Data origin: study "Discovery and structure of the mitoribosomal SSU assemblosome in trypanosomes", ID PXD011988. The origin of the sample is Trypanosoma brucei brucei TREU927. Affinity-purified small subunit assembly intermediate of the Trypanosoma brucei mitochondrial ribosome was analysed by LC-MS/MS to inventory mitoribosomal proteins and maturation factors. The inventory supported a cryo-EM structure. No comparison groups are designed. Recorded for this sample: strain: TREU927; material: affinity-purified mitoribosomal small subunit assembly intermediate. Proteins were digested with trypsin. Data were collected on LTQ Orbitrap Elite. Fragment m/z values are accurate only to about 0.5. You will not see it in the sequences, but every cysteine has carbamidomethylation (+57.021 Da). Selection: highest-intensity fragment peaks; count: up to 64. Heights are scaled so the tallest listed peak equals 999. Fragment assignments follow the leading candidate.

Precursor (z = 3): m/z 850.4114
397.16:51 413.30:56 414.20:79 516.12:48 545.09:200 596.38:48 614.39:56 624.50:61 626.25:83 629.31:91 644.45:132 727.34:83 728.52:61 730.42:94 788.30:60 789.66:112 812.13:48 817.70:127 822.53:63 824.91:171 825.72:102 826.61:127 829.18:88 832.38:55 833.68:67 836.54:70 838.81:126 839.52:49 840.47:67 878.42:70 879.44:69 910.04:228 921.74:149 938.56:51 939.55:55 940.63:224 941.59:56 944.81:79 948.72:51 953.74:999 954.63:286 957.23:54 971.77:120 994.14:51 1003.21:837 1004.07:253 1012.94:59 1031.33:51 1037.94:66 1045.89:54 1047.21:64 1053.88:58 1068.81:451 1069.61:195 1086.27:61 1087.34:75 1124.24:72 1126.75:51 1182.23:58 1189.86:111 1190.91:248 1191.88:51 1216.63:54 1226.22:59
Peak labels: 629.31: y5, 730.42: y6 +T, 940.63: y8 +PL, 1216.63: y10 +EM[Oxidation], 789.66: y13^2+ +TFL, 824.91: y14^2+ +A, 910.04: y16^2+ +IG, 953.74: y17^2+ +S, 1003.21: y18^2+ +V, 1068.81: y19^2+ +M, 817.70: y22^3+ +ADQ, 414.20: b4, 644.45: b6 +MV, 626.25: b6-H2O, 826.61: b8-H2O or y7-NH3, 941.59: y8 isotope
Possible peptides:
1. VADQMVSIGATFLEM[Oxidation]PLTGMEHR | 98%
Formula: C109H177N29O35S3
Calculated mass: 2548.2124 Da
Precursor error: -0.0 ppm
Intensity explained: 49%
Backbone bonds with an ion: 11 of 22
Order taken from the database: A2-Q4, I8-G9, T11-L13, E14-M15, P16-L17, G19-R23